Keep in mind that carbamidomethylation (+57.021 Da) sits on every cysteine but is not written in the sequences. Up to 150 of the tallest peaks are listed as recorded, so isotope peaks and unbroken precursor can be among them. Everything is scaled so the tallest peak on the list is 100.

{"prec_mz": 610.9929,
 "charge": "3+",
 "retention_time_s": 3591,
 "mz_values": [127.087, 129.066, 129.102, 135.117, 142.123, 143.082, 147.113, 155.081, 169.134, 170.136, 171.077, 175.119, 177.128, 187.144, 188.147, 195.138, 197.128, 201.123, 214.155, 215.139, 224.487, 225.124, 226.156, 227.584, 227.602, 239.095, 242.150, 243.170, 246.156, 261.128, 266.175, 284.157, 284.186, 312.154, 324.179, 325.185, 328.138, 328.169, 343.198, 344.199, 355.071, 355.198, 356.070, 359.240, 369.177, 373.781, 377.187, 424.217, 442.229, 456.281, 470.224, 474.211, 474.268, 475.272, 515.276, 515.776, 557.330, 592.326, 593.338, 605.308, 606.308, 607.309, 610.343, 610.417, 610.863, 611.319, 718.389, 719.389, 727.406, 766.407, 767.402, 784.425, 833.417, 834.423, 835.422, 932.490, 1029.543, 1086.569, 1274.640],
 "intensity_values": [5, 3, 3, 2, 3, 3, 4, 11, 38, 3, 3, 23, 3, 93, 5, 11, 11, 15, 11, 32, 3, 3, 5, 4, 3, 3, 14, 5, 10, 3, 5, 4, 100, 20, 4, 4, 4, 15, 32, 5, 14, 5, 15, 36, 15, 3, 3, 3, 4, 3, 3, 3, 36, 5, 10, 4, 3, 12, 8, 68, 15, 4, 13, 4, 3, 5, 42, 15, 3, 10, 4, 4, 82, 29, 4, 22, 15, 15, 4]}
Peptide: TIQLTSTGPVDLMDLAR
How sure: 99%
Modifications: none; Formula: C78H135N21O27S; Calculated mass: 1829.9557 Da; Mass error: +0.6 ppm; Matched intensity: 66%; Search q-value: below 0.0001; Order not shown by the fragments: T1-I2, S6-T7
Peak assignments: int GP-CO = 127.087; int GP = 155.081; y1+ = 175.119; a2+ = 187.144; a2+ M+1 = 188.147; b2-H2O+ = 197.128; int IQ-CO = 214.155; b2+ = 215.139; int IQ = 242.150; y2+ = 246.156; int PVD = 312.154; b3+ = 343.198; b3+ M+1 = 344.199; int TGPV = 355.198; y3+ = 359.240; int GPVD = 369.177; b4+ = 456.281; y4+ = 474.268; y4+ M+1 = 475.272; y9++ = 515.276; y9++ M+1 = 515.776; b5+ = 557.330; y5+ = 605.308; y5+ M+1 = 606.308; y5+ M+2 = 607.309; y6+ = 718.389; y6+ M+1 = 719.389; b7-H2O+ = 727.406; b8-H2O+ = 784.425; y7+ = 833.417; y7+ M+1 = 834.423; y7+ M+2 = 835.422; y8+ = 932.490; y9+ = 1029.543; y10+ = 1086.569; y12+ = 1274.640

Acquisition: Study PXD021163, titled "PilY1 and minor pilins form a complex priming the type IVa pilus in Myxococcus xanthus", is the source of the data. The specimen is from Myxococcus xanthus DK 1622. Sample details: strain: DK1622 derivative. Proteins were proteolysed with trypsin. Instrument for these spectra: Q Exactive.